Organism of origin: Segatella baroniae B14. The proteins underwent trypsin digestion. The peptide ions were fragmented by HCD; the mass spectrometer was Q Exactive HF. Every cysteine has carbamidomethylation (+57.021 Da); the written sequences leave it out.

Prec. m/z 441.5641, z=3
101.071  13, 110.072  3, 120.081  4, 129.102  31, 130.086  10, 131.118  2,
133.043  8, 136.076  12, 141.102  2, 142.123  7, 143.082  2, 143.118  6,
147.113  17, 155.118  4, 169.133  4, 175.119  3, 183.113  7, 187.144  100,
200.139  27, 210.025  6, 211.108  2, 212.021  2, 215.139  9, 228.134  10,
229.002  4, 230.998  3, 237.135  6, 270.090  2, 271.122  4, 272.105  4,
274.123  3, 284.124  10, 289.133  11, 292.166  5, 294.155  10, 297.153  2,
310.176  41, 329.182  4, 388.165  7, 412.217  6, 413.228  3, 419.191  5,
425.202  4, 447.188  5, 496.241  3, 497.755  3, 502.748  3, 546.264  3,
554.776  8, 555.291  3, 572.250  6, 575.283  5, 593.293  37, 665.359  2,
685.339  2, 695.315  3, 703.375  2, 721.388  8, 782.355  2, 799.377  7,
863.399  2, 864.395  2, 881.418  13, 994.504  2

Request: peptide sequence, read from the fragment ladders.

Taking the precursor at m/z 441.5641 with its charge of 3+, we get a neutral mass of 1321.670 Da.

y series, read from the C-terminus, starting from water plus a proton (19.018):
y1 147.113: +128.095 = K
y2 310.176: +163.063 = Y
y3 425.202: +115.026 = D
y4 496.241: +71.039 = A
y5 593.293: +97.052 = P
y6 721.388: +128.095 = K
y7 881.418: +160.030 = C(+57.02)
y8 994.504: +113.086 = L/I
From the last y ion to the intact peptide (MH+): 328.17 = a gap, left open

In the b series, reading runs from the N-terminus and begins at a proton (1.007):
b2 215.139: +214.132 = perhaps L/I + T (order unknown)
b3 329.182: +114.043 = N

The steps fix <gap 214.132>NLCKPADYK, where a mass stands for residues that they leave open. Mass does not tell L from I, so L stands for either.

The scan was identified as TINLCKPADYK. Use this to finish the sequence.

214.132: TI, 214.132 by calculation
Total: 1321.670 Da calculated, 1321.670 Da from the precursor.

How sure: 99%
Peak identities: y(1)-H2O at 129.102; y(1)-NH3 at 130.086; Imm-C(cam) at 133.043; Imm-Y at 136.076; y(1) at 147.113; a(2) at 187.144; internal-IN-CO at 200.139; b(2) at 215.139; internal-IN at 228.134; internal-LC at 274.123; internal-PAD at 284.124; internal-CK at 289.133; y(2)-H2O at 292.166; y(5)++ at 297.153; y(2) at 310.176; b(3) at 329.182; internal-NLC at 388.165; internal-KPAD at 412.217; y(3) at 425.202; internal-PADY at 447.188; y(4) at 496.241; y(8)++ at 497.755; y(9)-NH3++ at 546.264; y(9)++ at 554.776; y(5)-H2O at 575.283; y(5) at 593.293; y(6)-H2O at 703.375; y(6) at 721.388; y(7)-NH3 at 864.395; y(7) at 881.418; y(8) at 994.504